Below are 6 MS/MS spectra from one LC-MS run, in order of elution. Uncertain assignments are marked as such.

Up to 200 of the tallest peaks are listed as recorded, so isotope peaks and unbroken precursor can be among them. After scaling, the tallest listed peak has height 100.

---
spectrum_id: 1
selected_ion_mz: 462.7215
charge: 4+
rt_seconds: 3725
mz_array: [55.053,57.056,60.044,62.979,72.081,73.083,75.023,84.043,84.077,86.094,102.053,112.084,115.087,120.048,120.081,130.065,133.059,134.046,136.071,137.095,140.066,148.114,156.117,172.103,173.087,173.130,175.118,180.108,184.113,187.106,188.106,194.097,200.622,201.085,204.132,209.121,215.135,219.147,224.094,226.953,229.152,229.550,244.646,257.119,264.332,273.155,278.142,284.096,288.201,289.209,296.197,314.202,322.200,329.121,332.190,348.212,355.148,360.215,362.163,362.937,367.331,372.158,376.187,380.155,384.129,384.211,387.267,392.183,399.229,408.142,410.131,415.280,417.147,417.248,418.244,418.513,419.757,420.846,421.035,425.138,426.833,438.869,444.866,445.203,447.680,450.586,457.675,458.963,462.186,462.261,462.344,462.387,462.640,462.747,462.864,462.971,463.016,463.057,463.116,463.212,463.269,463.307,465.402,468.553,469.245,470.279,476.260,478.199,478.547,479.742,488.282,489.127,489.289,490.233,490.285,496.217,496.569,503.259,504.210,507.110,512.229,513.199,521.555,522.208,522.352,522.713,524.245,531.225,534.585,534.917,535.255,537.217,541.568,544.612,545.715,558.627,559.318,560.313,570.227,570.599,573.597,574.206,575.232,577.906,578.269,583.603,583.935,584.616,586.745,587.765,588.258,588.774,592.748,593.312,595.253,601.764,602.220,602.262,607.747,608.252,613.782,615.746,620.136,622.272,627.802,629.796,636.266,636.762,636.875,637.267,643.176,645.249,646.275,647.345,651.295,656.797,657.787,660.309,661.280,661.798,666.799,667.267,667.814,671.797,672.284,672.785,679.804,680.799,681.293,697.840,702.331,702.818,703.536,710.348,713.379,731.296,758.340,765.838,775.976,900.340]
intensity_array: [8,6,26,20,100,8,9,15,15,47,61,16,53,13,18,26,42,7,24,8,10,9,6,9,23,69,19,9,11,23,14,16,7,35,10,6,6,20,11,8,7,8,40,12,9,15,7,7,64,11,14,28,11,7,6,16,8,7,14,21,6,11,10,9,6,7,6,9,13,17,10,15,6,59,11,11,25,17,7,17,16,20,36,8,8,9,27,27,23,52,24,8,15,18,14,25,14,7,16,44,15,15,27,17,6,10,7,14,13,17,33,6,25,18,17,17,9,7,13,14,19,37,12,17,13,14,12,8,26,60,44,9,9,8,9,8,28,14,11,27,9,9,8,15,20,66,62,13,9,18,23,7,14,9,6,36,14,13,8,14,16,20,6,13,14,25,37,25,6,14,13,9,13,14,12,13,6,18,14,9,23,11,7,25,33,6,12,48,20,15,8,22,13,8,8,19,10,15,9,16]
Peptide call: VFDKDQNGFISAAELR with a calcium ion in place of two protons (+37.947 Da); the site is not settled
How sure: 0.90
Peak identities: 60.044 S immonium | 72.081 V immonium | 73.083 V immonium M+1 | 86.094 L/I immonium | 120.081 F immonium | 175.118 y1+ | 219.147 a2+ | 244.646 y4++ | 288.201 y2+ | 399.229 y3-H2O+ | 417.248 y3+ | 470.279 y4-H2O+ | 488.282 y4+ | 534.585 y14+++ | 559.318 y5+ | 583.603 y15+++ | 583.935 y15+++ M+1 | 592.748 b10-H2O++ | 601.764 b10++ | 602.262 b10++ M+1 | 636.266 b11-H2O++ | 636.762 b11-H2O++ M+1 | 637.267 b11-H2O++ M+2 | 671.797 b12-H2O++ | 672.284 b12-NH3++ | 672.785 b12-NH3++ M+1 | 679.804 y12++ | 680.799 b12++

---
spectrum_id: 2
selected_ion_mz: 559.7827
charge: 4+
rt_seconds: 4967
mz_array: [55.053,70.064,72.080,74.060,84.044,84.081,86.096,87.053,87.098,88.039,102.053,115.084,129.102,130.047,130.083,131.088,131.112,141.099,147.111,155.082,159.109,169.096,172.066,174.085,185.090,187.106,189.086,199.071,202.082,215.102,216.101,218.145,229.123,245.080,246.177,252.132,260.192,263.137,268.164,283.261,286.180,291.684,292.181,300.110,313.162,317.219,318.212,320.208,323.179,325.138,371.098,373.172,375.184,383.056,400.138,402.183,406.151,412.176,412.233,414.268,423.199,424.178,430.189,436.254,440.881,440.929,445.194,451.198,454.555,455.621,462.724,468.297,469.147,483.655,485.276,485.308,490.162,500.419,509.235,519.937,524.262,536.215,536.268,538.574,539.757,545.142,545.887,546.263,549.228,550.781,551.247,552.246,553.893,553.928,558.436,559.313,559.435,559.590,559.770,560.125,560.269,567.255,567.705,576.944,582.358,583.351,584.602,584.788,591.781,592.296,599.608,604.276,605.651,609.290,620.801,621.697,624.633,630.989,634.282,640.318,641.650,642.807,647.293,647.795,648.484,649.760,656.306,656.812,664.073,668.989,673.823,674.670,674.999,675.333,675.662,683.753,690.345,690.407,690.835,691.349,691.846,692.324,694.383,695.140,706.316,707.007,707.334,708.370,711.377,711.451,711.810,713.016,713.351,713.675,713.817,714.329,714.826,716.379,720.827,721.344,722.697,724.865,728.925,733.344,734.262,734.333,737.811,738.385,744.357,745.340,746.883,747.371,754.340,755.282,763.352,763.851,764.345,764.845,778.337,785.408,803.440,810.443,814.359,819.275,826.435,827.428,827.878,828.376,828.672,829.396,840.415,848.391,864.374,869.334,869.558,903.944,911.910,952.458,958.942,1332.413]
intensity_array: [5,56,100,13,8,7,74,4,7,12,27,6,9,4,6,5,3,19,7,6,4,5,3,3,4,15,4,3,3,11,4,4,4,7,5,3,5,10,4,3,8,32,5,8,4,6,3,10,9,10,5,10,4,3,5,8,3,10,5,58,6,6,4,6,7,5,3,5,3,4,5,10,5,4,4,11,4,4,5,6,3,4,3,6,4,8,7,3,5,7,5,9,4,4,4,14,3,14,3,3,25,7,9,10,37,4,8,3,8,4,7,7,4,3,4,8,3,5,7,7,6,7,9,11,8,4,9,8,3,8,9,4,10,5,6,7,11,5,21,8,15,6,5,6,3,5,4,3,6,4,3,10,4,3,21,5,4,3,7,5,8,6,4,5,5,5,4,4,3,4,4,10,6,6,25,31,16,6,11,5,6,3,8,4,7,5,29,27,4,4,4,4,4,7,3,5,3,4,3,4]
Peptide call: VDTNSNLLTTITVDEPAPGLK + a potassium ion in place of a proton (+37.956 Da) (site open)
How sure: 0.40
Peak identities: 70.064 P immonium | 72.080 V immonium | 74.060 y1++ | 84.081 K-NH3 immonium | 86.096 L/I immonium | 87.098 L/I immonium M+1 | 88.039 D immonium | 129.102 y1-H2O+ | 147.111 y1+ | 187.106 a2+ | 215.102 b2+ | 260.192 y2+ | 268.164 PGL internal | 291.684 y6++ | 317.219 y3+ | 375.184 y7++ | 412.176 b4-H2O+ | 414.268 y4+ | 424.178 y8-NH3++ | 430.189 b4+ | 436.254 PAPGL internal | 485.308 y5+ | 582.358 y6+ | 690.345 y13++ | 738.385 y14-NH3++ | 744.357 b7+ | 746.883 y14++ | 803.440 y15++ | 840.415 b8-NH3+ | 864.374 y8+ | 952.458 y18-NH3++

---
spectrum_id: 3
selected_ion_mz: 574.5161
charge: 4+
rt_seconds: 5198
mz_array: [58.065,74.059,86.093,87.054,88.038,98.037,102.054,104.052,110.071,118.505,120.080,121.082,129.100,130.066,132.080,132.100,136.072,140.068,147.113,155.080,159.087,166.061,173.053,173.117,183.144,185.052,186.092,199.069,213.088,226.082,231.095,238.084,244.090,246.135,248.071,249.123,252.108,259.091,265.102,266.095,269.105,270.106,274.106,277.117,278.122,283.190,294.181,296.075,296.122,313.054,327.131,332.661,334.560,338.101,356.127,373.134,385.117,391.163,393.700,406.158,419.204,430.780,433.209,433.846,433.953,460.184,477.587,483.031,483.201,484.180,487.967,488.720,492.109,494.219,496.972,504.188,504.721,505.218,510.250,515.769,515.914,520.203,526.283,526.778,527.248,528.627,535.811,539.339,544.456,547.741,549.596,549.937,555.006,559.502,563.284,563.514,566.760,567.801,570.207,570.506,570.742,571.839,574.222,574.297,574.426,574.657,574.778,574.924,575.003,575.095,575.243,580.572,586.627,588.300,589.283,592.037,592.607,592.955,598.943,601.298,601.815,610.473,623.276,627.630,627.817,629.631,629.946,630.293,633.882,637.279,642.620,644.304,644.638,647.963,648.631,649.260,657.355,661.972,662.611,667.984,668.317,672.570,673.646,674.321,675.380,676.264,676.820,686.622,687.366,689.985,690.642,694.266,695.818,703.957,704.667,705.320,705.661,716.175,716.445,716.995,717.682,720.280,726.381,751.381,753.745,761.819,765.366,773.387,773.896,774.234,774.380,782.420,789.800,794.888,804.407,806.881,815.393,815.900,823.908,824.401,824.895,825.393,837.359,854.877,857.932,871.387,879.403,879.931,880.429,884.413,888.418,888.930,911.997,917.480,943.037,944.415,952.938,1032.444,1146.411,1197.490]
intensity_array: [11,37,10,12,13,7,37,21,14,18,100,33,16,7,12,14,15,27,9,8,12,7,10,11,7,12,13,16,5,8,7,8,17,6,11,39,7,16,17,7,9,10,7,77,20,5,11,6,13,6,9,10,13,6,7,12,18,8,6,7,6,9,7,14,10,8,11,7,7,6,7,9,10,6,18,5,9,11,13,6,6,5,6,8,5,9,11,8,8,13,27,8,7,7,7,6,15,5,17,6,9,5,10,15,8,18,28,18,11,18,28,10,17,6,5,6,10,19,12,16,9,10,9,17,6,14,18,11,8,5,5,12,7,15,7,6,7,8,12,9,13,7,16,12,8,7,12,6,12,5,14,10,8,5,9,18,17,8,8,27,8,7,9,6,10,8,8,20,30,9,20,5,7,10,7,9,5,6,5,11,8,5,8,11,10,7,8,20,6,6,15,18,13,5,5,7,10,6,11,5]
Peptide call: FENEETN(deam)GTAHFLEHMIFK
How sure: 0.80
Peak identities: 74.059 y1++ | 87.054 N immonium | 102.054 E immonium | 104.052 M immonium | 110.071 H immonium | 120.080 F immonium | 147.113 y1+ | 249.123 a2+ | 277.117 b2+ | 278.122 b2+ M+1 | 294.181 y2+ | 373.134 ENE internal | 391.163 b3+ | 393.700 y6-H2O++ | 477.587 y12+++ | 515.914 y13+++ | 520.203 b4+ | 549.596 y14+++ | 627.817 y10-H2O++ | 673.646 y17+++ | 687.366 y11++ | 716.995 b18+++ | 773.387 y13++ | 804.407 y6+ | 815.393 y14-NH3++ | 815.900 y14-NH3++ M+1 | 823.908 y14++ | 879.403 y15-H2O++ | 888.418 y15++ | 917.480 y7+ | 944.415 y16-NH3++ | 952.938 y16++

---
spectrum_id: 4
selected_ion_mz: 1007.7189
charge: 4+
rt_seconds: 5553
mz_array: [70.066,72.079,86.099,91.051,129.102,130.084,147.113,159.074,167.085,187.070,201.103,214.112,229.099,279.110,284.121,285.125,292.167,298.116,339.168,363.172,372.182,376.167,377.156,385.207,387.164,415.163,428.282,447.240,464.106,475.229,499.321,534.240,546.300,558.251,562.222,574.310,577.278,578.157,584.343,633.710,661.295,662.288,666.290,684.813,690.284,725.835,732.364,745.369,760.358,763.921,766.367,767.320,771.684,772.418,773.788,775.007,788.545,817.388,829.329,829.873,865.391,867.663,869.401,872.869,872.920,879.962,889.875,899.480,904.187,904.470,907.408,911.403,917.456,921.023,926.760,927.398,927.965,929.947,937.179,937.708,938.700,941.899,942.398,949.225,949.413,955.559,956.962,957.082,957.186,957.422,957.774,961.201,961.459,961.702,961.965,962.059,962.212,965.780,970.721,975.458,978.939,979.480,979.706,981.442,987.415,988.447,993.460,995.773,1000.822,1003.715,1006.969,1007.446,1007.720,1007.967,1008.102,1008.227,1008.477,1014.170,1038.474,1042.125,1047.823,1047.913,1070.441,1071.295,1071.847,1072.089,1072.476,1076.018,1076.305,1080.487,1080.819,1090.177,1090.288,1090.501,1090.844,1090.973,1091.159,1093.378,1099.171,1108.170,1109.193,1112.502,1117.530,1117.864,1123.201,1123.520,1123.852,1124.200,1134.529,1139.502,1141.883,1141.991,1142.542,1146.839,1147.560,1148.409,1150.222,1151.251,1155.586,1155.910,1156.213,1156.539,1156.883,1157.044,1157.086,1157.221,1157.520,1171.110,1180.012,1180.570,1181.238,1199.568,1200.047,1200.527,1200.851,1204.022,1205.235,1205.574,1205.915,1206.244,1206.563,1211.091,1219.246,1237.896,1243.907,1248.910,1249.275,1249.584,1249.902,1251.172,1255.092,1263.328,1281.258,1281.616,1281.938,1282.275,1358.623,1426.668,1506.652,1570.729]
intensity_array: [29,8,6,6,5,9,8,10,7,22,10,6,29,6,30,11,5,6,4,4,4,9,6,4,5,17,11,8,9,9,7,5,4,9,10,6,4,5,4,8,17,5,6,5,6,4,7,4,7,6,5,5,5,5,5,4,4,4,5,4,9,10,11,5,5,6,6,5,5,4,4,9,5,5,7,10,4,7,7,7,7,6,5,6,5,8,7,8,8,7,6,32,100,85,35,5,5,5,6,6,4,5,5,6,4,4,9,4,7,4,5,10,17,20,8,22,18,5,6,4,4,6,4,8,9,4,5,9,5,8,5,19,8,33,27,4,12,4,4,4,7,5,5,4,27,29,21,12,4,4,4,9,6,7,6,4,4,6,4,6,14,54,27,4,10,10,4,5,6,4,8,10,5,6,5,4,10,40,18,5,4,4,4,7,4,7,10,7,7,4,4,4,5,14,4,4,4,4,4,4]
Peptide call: DAPMFVVGVNEHEYKPELDIVSNASC(cam)TTNC(cam)LAPLAK + a calcium ion in place of two protons (+37.947 Da) (site open)
How sure: 0.40
Peak identities: 70.066 P immonium | 72.079 V immonium | 86.099 L/I immonium | 129.102 y1-H2O+ | 130.084 y1-NH3+ | 147.113 y1+ | 159.074 a2+ | 187.070 b2+ | 284.121 b3+ | 285.125 b3+ M+1 | 376.167 PMF internal | 415.163 b4+ | 428.282 y4+ | 499.321 y5+ | 562.222 b5+ | 661.295 b6+ | 760.358 b7+ | 817.388 b8+ | 911.403 y24+++ | 961.201 y34++++ | 961.459 y34++++ M+1 | 961.702 y34++++ M+2 | 1007.720 parent++++ | 1007.967 parent++++ M+1 | 1038.474 b18-H2O++ | 1090.177 y29+++ | 1123.201 y30+++ | 1139.502 b30+++ | 1156.213 y31+++ | 1156.539 y21++ | 1157.044 y21++ M+1 | 1205.235 y32+++ | 1205.574 y32+++ M+1 | 1205.915 y32+++ M+2 | 1206.244 y32+++ M+3 | 1248.910 y33+++ | 1281.258 y34+++ | 1426.668 y25-NH3++

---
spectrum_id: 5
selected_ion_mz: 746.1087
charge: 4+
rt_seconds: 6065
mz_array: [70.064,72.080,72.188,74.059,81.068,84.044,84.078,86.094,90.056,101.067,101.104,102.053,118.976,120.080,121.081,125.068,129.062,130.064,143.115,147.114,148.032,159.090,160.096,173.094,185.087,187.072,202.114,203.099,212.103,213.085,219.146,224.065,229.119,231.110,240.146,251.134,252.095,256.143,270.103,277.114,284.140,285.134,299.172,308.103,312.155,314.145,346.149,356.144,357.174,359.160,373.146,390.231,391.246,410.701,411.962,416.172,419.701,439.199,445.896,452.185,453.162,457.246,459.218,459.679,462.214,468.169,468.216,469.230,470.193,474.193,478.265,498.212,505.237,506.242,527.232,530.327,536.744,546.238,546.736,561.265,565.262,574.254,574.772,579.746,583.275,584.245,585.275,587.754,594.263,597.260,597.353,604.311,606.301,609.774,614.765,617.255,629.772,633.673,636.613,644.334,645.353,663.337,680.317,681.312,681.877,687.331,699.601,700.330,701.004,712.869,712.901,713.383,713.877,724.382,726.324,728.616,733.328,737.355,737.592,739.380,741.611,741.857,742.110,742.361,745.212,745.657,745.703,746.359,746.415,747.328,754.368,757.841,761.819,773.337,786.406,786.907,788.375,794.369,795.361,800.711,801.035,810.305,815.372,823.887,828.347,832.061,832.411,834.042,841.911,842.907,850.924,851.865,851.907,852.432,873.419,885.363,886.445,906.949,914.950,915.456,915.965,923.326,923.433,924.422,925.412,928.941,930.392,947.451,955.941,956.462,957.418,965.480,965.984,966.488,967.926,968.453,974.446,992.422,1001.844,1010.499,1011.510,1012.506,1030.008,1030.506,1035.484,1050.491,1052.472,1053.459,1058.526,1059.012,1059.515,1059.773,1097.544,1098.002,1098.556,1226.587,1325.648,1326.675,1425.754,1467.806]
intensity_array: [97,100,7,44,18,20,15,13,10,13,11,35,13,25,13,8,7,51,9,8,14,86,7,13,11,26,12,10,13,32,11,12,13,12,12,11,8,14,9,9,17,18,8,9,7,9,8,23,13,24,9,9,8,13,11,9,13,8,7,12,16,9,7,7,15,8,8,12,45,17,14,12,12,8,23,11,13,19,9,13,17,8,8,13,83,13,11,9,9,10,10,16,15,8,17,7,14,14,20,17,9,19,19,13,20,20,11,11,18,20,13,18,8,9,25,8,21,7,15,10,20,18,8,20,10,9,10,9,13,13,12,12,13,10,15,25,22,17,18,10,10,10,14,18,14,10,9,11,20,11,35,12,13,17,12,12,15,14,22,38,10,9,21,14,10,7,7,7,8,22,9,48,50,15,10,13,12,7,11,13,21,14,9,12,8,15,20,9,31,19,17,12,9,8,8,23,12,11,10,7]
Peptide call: no confident match

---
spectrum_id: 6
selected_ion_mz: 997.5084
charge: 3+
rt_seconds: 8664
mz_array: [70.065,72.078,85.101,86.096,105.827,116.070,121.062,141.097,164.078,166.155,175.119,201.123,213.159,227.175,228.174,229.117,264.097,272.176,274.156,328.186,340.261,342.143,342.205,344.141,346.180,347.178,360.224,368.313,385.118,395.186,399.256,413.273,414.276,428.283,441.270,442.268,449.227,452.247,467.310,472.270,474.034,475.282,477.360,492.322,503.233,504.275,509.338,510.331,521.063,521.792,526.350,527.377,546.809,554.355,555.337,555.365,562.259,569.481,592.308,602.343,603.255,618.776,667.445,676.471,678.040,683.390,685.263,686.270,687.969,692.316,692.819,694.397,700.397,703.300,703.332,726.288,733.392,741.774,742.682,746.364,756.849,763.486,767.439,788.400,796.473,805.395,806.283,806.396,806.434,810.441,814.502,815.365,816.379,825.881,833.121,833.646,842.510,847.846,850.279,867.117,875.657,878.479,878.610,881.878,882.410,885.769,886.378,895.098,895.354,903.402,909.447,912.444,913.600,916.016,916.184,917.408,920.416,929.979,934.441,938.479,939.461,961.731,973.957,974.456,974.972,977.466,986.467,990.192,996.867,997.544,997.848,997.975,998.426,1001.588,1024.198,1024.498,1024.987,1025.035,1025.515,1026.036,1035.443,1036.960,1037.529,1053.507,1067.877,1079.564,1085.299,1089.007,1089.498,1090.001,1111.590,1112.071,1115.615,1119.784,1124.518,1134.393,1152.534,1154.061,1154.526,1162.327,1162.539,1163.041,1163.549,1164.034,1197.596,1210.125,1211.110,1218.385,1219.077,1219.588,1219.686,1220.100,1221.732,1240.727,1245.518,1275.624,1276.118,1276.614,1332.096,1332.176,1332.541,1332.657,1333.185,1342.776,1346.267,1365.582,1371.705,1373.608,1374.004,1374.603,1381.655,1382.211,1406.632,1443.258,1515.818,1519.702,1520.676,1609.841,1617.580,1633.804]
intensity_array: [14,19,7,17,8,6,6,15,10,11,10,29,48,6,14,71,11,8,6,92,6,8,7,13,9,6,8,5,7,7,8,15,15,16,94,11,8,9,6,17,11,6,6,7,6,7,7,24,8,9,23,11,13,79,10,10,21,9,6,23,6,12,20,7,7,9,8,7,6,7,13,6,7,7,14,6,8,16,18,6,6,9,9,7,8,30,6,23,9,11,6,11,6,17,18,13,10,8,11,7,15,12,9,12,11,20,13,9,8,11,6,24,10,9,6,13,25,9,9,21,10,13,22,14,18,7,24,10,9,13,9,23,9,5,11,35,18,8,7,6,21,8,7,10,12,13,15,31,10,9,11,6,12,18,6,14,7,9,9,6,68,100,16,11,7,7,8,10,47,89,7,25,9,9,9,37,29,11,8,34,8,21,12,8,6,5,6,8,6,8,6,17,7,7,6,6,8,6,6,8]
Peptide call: DLVLLLFETALLTSGFSLDDPNTFGNR with a sodium ion in place of a proton (+21.982 Da); the site is not settled
How sure: 0.90
Peak identities: 70.065 P immonium | 86.096 L/I immonium | 175.119 y1+ | 201.123 a2+ | 213.159 LV internal | 227.175 LL internal | 229.117 b2+ | 328.186 b3+ | 340.261 LLL internal | 346.180 y3+ | 399.256 TALL internal | 413.273 a4+ | 441.270 b4+ | 554.355 b5+ | 667.445 b6+ | 805.395 y7+ | 806.396 y7+ M+1 | 814.502 b7+ | 903.402 y8-NH3+ | 920.416 y8+ | 973.957 y18++ | 974.456 y18++ M+1 | 1024.498 y19++ | 1089.007 y20++ | 1115.615 b10+ | 1162.539 y21++ | 1163.041 y21++ M+1 | 1163.549 y21++ M+2 | 1219.077 y22++ | 1219.588 y22++ M+1 | 1220.100 y22++ M+2 | 1275.624 y23++ | 1276.118 y23++ M+1 | 1276.614 y23++ M+2 | 1332.176 y24++

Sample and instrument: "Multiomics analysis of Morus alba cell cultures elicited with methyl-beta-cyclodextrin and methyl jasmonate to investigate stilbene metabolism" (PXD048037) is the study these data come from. Sample source (organism): Morus alba. Recorded for this sample: material: suspension culture cells; extract: total protein, phenol extraction, tryptic digest. The proteins had been digested by trypsin. Acquired on 6550 iFunnel Q-TOF LC/MS with CID.